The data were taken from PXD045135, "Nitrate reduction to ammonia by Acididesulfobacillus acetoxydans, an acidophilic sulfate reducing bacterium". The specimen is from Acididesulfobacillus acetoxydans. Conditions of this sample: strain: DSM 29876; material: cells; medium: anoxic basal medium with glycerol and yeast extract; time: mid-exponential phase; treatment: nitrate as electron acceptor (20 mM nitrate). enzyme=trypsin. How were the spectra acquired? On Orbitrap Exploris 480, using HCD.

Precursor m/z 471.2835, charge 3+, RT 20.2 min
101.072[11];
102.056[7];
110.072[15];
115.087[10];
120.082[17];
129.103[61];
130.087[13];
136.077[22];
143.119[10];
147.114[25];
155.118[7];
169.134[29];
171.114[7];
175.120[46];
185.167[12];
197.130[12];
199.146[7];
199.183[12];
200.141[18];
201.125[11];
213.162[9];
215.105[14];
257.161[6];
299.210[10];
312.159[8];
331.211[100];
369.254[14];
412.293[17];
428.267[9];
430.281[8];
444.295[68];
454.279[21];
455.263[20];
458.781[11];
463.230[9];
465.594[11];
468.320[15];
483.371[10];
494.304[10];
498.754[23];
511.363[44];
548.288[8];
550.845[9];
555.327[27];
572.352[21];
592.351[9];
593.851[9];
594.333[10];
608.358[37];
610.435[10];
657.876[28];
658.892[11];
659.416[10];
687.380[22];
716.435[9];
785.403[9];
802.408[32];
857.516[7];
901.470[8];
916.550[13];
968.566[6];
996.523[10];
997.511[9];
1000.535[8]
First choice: AKVLVVDDQLGVR [0.99]
Modified residues: none | Theoretical neutral mass: 1410.8195 Da | Share of listed intensity explained: 40% | Cleavages seen: 10 of 12 | Protein match: Stage 0 sporulation protein A homolog (DEACI_0380, A0A8S0VVL3) | Species: Acididesulfobacillus acetoxydans | Neutral mass: 1410.829 Da
Ions assigned: y1 175.120, y3 331.211, y4 444.295, y5 572.352, y6 687.380, y7 802.408, y8 901.470, y9 1000.535, b2 200.141, b3 299.210, b4 412.293, b5 511.363, b6 610.435, y2-NH3 257.161, y5-NH3 555.327, Q immonium 101.072